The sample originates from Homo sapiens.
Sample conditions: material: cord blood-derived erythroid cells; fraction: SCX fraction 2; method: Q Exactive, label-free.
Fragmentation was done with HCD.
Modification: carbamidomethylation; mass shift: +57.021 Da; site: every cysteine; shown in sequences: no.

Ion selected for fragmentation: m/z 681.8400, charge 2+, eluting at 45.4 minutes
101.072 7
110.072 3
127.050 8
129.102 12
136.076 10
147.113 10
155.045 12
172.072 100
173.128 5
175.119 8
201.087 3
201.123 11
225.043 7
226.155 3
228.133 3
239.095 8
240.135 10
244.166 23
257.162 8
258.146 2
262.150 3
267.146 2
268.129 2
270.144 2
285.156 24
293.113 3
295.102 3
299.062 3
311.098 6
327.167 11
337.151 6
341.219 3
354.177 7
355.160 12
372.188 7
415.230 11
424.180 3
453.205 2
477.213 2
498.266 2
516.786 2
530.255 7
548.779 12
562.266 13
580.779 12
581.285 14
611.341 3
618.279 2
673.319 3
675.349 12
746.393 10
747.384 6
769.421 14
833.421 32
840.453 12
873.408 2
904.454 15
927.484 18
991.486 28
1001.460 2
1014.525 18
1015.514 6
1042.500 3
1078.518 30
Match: GNLSSASAIM[Oxidation]GNPK
Assignment confidence: confident
Modified residues: oxidation on M10 | Monoisotopic mass: 1361.6609 Da | Matched intensity: 73% | Residues the ladder does not order: G1-N2, G11-N12
Assignments: 147.113 y1, 244.166 y2, 415.230 y4, 562.266 y5, 675.349 y6, 746.393 y7, 833.421 y8, 904.454 y9, 991.486 y10, 1078.518 y11, 172.072 b2, 285.156 b3, 372.188 b4, 530.255 b6, 129.102 y1-H2O, 226.155 y2-H2O, 498.266 y5-CH4SO, 769.421 y8-CH4SO, 840.453 y9-CH4SO, 927.484 y10-CH4SO, 1014.525 y11-CH4SO, 155.045 b2-NH3, 267.146 b3-H2O, 268.129 b3-NH3, 354.177 b4-H2O, 355.160 b4-NH3, 257.162 a3, 673.319 precursor-NH3 2+, 173.128 LS-CO internal, 201.123 LS internal, 228.133 NL internal